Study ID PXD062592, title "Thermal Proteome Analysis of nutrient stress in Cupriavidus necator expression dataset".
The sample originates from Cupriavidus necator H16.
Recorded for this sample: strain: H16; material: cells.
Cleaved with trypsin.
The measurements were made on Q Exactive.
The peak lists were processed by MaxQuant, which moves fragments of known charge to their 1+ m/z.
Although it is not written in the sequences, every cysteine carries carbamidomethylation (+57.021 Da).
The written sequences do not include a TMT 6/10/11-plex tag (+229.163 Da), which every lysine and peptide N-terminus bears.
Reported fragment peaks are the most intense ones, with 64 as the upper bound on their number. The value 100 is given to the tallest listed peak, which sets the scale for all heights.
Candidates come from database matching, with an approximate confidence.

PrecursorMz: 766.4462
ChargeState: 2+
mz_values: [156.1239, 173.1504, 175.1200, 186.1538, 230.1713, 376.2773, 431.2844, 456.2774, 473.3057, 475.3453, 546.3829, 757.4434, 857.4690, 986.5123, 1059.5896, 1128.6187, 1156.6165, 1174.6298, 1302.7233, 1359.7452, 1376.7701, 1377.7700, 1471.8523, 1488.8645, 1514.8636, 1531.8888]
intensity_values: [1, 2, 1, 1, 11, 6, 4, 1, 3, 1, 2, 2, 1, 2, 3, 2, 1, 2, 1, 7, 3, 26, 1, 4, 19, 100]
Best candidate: SRPTGEEAVK
ID confidence: 90%
Competing matches: none
Modifications: only the fixed ones | Elemental formula: C60[13C]8H116N16[15N]2O21 | Monoisotopic mass: 1530.8772 Da | Intensity explained: 65% | Neutral mass: 1530.878 Da | Order taken from the database: S1-R2, P3-E6
Identified fragments:
1531.8888	precursor
230.1713	whole tag
376.2773	y1
1059.5896	y8
473.3057	b2
546.3829	y3
1128.6187	a9
986.5123	b7
757.4434	precursor-H2O²⁺
1156.6165	b9
475.3453	y2
857.4690	b6
456.2774	b2-NH3